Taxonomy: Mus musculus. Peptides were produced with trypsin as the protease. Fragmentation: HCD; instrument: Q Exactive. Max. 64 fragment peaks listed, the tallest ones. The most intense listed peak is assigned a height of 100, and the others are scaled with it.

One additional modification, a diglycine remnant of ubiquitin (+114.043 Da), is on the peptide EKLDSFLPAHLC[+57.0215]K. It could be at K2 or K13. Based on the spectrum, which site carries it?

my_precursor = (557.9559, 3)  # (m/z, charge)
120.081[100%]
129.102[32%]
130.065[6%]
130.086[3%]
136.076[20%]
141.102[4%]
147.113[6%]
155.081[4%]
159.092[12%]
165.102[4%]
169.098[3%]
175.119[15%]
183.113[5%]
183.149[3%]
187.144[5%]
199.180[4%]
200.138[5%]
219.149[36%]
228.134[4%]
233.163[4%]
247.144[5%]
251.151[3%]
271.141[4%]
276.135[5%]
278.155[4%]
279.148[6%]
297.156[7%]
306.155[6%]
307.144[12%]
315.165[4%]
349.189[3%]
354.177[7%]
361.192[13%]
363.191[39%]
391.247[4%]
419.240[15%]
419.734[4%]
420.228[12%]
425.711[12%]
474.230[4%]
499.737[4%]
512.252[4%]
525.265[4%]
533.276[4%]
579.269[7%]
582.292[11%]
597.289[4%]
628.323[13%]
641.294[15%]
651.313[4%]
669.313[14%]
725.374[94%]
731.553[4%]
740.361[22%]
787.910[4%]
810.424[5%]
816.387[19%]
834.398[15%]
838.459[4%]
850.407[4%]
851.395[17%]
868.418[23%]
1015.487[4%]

Assigned site K2: EK[+114.0429]LDSFLPAHLC[+57.0215]K. Evidence: y6^2 at 363.191, y6 at 725.374 and b6 at 834.398. Fits K2. Does not fit K13.

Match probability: 99%
Assignments:
120.081  F immonium
129.102  y1-H2O
130.086  y1-NH3
141.102  int PA-CO
147.113  y1
169.098  int PA
251.151  int HL
279.148  y4^2
306.155  y5-NH3^2
307.144  y2
354.177  b2-H2O
363.191  y6^2
419.240  int LPAH
419.734  y7^2
420.228  y3
579.269  int PAHLC[+57.0215]
582.292  b4-H2O
628.323  y5
669.313  b5-H2O
725.374  y6
816.387  b6-H2O
834.398  b6
838.459  y7